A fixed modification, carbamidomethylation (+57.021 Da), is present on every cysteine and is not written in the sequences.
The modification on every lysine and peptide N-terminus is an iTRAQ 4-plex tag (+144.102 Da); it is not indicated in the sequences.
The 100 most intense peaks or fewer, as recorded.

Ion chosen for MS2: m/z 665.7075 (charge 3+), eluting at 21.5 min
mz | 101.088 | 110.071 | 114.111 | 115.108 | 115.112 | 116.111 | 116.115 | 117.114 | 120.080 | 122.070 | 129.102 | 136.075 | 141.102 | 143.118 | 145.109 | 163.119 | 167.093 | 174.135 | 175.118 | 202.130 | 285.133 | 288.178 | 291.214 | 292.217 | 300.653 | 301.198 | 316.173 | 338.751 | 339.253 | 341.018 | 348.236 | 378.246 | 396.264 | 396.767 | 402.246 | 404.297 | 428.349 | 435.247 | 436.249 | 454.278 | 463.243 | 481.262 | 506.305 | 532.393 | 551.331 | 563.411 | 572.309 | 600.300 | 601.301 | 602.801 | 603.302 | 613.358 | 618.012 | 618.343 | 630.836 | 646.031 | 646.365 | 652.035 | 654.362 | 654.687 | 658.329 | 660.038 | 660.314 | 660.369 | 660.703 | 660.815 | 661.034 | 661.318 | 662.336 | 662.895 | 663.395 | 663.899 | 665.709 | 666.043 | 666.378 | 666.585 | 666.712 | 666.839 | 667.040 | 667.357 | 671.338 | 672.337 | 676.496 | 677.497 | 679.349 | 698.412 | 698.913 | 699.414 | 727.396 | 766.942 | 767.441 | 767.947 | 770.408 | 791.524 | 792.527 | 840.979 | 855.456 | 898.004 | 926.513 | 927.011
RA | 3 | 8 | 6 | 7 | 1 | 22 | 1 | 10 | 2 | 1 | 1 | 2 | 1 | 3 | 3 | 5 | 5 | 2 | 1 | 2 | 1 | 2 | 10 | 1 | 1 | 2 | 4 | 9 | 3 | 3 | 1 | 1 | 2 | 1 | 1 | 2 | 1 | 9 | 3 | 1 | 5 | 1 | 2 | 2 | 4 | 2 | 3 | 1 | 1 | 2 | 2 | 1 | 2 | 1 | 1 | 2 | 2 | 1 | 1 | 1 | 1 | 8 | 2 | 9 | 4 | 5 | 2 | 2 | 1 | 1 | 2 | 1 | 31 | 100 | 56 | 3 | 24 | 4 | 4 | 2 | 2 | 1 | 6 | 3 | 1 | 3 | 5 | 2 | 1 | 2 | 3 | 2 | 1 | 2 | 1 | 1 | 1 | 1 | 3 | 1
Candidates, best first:
1. GNFHAVYRDDLKK | 99%
Molecular formula: C82[13C]9H143N24[15N]3O23
Theoretical neutral mass: 1994.1063 Da
Precursor error: -2.8 ppm
Explained intensity: 46%
Protein: Protein S100-A8 (S100A8, P05109)
Location: 24-36
Residues the ladder does not order: Y7-D9
Fragment matches:
110.071,imm. H
114.111,reporter
115.108,reporter
115.112,reporter
116.111,reporter
116.115,reporter
117.114,reporter
120.080,imm. F
136.075,imm. Y
145.109,whole tag
174.135,a1
202.130,b1
285.133,int FH
288.178,a2
291.214,y1
292.217,y1 M+1
300.653,b4^2
316.173,b2
338.751,y3^2
339.253,y3^2 M+1
396.264,y4^2
396.767,y4^2 M+1
435.247,a3
436.249,a3 M+1
463.243,b3
563.411,y2
572.309,a4
600.300,b4
601.301,b4 M+1
602.801,b9^2
603.302,b9^2 M+1
613.358,y7^2
660.038,p-NH3^3
660.314,b10^2
660.369,p-NH3^3 M+1
660.703,p-NH3^3 M+2
661.034,p-NH3^3 M+3
662.895,y8^2
663.395,y8^2 M+1
663.899,y8^2 M+2
665.709,p^3
671.338,b5
672.337,b5 M+1
676.496,y3
677.497,y3 M+1
698.412,y9^2
698.913,y9^2 M+1
699.414,y9^2 M+2
766.942,y10^2
767.441,y10^2 M+1
767.947,y10^2 M+2
770.408,b6
791.524,y4
792.527,y4 M+1

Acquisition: The sample analysed here came from Homo sapiens. Sample details: material: brain vessel tissue; groups in itraq mix: control and three intracranial aneurysm subgroups (pooled). The protease used was trypsin. MS/MS on LTQ Orbitrap, fragmentation by HCD.